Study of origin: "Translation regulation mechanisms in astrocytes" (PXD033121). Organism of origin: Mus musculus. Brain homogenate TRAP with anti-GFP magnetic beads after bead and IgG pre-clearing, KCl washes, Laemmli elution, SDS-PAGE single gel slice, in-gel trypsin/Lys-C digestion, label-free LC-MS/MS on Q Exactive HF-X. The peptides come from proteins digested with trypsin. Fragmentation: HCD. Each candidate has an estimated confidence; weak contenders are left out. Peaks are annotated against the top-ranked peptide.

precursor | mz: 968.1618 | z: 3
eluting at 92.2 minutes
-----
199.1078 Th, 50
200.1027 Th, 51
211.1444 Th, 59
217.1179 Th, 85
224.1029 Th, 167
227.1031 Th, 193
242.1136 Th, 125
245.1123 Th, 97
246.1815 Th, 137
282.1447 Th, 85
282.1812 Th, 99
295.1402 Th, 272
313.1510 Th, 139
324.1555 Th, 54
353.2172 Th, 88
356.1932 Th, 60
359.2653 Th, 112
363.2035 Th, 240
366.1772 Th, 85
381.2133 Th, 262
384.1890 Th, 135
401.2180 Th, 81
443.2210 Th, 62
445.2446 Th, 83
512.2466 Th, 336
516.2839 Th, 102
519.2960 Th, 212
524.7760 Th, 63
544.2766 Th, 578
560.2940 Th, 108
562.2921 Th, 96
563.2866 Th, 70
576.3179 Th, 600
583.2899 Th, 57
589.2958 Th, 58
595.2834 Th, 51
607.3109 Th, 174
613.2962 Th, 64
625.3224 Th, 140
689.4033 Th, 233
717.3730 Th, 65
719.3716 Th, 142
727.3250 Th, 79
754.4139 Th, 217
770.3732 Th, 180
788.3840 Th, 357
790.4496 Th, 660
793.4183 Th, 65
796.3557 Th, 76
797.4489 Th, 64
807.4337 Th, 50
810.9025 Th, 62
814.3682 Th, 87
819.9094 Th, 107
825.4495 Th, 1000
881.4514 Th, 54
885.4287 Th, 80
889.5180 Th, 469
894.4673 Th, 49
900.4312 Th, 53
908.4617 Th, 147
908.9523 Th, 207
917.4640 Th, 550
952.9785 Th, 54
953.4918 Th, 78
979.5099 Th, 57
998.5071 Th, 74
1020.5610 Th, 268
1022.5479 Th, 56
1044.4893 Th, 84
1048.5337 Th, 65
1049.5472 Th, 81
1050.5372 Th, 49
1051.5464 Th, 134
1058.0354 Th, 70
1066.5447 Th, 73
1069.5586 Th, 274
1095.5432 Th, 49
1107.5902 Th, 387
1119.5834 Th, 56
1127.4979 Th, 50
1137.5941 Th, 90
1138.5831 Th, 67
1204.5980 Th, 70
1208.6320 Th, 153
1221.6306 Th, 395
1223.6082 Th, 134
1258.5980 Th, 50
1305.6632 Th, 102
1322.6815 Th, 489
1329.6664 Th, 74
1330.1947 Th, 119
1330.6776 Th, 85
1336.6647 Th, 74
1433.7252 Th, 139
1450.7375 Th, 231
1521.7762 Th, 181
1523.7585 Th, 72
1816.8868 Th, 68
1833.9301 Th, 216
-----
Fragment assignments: y2 246.1815 | y3 359.2653 | y4 519.2960 | y5 576.3179 | y6 689.4033 | y7 790.4496 | y8 889.5180 | y9 1020.5610 | y10 1107.5902 | y11 1221.6306 | y12 1322.6815 | y13 1450.7375 | y14 1521.7762 | y18 1833.9301 | y18^2 917.4640 | y19^2 952.9785 | b2 245.1123 | b6 625.3224 | b7 788.3840 | b8 885.4287 | b9 998.5071 | b10 1069.5586 | y11-17 1204.5980 | y12-17 1305.6632 | y13-17 1433.7252 | y18-17 1816.8868 | y18-18^2 908.4617 | y18-17^2 908.9523 | y21-17^2 1049.5472 | b2-18 227.1031 | b3-18 324.1555 | b6-18 607.3109 | b7-18 770.3732 | b10-18 1051.5464 | a2 217.1179 | internal TP 199.1078 | internal AQ 200.1027 | internal PL 211.1444 | internal PGS-18 224.1029 | internal PGS 242.1136 | internal PPS 282.1447 | internal PLA 282.1812 | internal APGS 313.1510 | internal PPSV 381.2133 | internal PGSAA 384.1890 | internal YPLA 445.2446 | internal PGSAAQ 512.2466 | internal PPSVY 544.2766
Possible sequences:
  (+42.01)-TTPPSVYPLAPGSAAQTNSMVTLGC(+57.02)LVK: likely, 80%
Measured neutral mass: 2901.464 Da